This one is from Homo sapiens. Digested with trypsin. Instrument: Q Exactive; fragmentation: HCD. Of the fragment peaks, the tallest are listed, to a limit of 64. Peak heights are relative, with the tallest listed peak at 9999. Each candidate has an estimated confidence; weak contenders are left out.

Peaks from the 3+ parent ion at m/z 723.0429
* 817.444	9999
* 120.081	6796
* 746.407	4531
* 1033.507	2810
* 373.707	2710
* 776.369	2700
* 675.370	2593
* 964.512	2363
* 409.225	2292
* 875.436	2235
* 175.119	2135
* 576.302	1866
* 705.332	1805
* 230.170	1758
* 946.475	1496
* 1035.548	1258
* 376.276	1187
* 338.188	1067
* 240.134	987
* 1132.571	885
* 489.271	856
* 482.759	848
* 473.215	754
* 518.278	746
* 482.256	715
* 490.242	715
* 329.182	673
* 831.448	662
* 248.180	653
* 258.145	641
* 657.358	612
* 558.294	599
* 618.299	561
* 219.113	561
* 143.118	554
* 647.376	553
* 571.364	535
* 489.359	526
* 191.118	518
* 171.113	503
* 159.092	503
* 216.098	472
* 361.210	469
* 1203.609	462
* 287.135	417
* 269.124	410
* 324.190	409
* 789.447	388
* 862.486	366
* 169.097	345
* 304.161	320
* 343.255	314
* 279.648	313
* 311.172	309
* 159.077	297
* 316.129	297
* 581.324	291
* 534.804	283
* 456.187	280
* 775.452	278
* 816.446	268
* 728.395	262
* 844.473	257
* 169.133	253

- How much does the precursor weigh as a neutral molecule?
  2166.107 Da, obtained as 3 × (m/z − 1.00728).

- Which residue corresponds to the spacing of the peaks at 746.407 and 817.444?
  Between the peaks lies a gap of 71.037, matching alanine (A), for which the residue mass is 71.037.

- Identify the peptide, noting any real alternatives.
  [TMT6plex]-MQSVAAFAVSAVASQWER (confidence 99%)

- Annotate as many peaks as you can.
  175.119 is y1, 304.161 is y2, 490.242 is y3, 618.299 is y4, 705.332 is y5, 776.369 is y6, 875.436 is y7, 946.475 is y8, 1033.507 is y9, 1132.571 is y10, 1203.609 is y11, 361.210 is b1, 489.271 is b2, 576.302 is b3, 675.370 is b4, 746.407 is b5, 817.444 is b6, 964.512 is b7, 1035.548 is b8, 287.135 is y2-NH3, 473.215 is y3-NH3, 558.294 is b3-H2O, 657.358 is b4-H2O, 728.395 is b5-H2O, 647.376 is a4, 789.447 is a6, 143.118 is internal VA-CO, 159.077 is internal SA, 171.113 is internal VA, 191.118 is internal AF-CO, 216.098 is internal QS, 219.113 is internal AF, 240.134 is internal SVA-H2O, 258.145 is internal SVA, 316.129 is internal WE, 329.182 is internal SVAA, 120.081 is immonium F, 159.092 is immonium W, 230.170 is cleaved tag

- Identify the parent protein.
  Oxysterol-binding protein-related protein 2 (OSBPL2, Q9H1P3), residues 130 to 147.

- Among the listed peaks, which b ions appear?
  b1, b2, b3, b4, b5, b6, b7 and b8.